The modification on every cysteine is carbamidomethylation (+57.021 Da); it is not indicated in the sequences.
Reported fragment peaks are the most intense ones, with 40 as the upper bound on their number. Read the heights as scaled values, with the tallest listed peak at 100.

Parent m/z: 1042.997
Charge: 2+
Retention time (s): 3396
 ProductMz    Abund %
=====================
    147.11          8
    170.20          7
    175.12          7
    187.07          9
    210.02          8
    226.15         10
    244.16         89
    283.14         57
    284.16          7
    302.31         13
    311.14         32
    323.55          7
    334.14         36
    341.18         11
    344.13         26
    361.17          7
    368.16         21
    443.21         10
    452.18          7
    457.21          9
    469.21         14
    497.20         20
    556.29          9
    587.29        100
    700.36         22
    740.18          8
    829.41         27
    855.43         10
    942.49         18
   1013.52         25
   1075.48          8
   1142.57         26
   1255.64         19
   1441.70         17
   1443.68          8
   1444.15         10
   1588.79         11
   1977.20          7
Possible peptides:
  YFGEFGEIEAIELPMDPK - 99%
Mods: none | Calculated mass: 2083.9812 Da | Bond coverage: 13 of 17 | Protein's organism: Homo sapiens | Specificity: one end was not made by the enzyme
Interpreted peaks:
| m/z | ion |
|---|---|
| 147.11 | y1 |
| 187.07 | int. GE |
| 226.15 | y2-H2O |
| 244.16 | y2 |
| 283.14 | a2 |
| 311.14 | b2 |
| 334.14 | int. FGE |
| 341.18 | y3-H2O |
| 344.13 | int. PMD |
| 368.16 | b3 |
| 443.21 | int. EIEA |
| 457.21 | int. LPMD |
| 469.21 | a4 |
| 497.20 | b4 |
| 587.29 | y5 |
| 700.36 | y6 |
| 829.41 | y7 |
| 942.49 | y8 |
| 1013.52 | y9 |
| 1142.57 | y10 |
| 1255.64 | y11 |
| 1441.70 | y13 |
| 1588.79 | y14 |

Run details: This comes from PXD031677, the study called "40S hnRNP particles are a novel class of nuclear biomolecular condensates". The sample originates from Homo sapiens. Proteolysis: trypsin.